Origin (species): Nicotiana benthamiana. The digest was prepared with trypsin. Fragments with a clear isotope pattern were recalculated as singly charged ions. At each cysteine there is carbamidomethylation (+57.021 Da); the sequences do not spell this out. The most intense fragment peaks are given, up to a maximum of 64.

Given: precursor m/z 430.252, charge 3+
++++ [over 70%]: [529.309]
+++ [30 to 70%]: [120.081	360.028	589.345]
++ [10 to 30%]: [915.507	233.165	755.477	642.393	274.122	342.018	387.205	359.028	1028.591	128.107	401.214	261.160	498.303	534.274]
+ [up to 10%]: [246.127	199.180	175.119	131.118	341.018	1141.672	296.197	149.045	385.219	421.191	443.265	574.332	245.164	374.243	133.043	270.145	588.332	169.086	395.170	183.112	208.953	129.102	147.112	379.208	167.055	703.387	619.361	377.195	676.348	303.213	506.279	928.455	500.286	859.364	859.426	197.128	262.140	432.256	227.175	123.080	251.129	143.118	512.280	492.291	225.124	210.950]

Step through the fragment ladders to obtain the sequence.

The precursor sits at m/z 430.252 with charge 3+, so the neutral mass is 1287.734 Da.

y series read C-terminus first; origin at water plus a proton (19.018):
y1 147.112: +128.094 = K
y2 303.213: +156.101 = R
y3 432.256: +129.043 = E
y4 529.309: +97.053 = P
y5 642.393: +113.084 = L/I
y6 755.477: +113.084 = L/I
y7 915.507: +160.030 = C(+57.02)
y8 1028.591: +113.084 = L/I
y9 1141.672: +113.081 = L/I
From the end of the y ladder to the whole peptide (MH+): 147.07 = F

b series, N-terminal residue first, counted from a proton (1.007):
b2 261.160: +260.153 = a gap that fits F + L/I (order open)
b3 374.243: +113.083 = L/I
b4 534.274: +160.031 = C(+57.02)

Answer: the peptide is FLLCLLPERK, with calculated mass 1287.737 Da. The masses do not tell L from I, so that choice is not read from the ladders.

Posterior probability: 98%
Explained peaks: 120.081 is F immonium | 129.102 is y1-18 | 133.043 is C(cam) immonium | 147.112 is y1 | 199.180 is LL-28 internal | 227.175 is LL internal | 233.165 is a2 | 246.127 is LC-28 internal | 261.160 is b2 | 274.122 is LC internal | 303.213 is y2 | 374.243 is b3 | 387.205 is LLC internal | 432.256 is y3 | 500.286 is LLCL internal | 506.279 is a4 | 512.280 is y4-17 | 529.309 is y4 | 534.274 is b4 | 642.393 is y5 | 755.477 is y6 | 915.507 is y7 | 1028.591 is y8 | 1141.672 is y9